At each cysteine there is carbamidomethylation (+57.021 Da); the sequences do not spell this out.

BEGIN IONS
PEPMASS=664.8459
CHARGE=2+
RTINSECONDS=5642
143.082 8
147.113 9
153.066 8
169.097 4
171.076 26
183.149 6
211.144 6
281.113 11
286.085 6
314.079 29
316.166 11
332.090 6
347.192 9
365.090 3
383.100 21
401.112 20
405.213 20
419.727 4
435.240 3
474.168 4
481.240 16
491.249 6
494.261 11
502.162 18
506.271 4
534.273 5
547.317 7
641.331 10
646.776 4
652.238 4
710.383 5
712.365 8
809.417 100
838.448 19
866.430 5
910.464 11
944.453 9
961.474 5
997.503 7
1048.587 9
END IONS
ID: KYAALYQPLFD
Confidence in the match: 65%
Observed mass: 1327.677 Da
Peaks accounted for: 281.113 is y(2) | 419.727 is b(7)^2 | 491.249 is y(4) | 547.317 is b(5) | 710.383 is b(6) | 838.448 is b(7) | 1048.587 is b(9)

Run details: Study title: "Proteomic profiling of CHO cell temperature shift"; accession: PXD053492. The sample was prepared from Cricetulus griseus. The sample: strain: CHO-K1 (monoclonal antibody producing); material: cells; medium: SFM-II; treatment: 37 °C (no shift). Enzymatic digestion was performed using trypsin. The instrument was Orbitrap Eclipse, and the fragmentation method was HCD.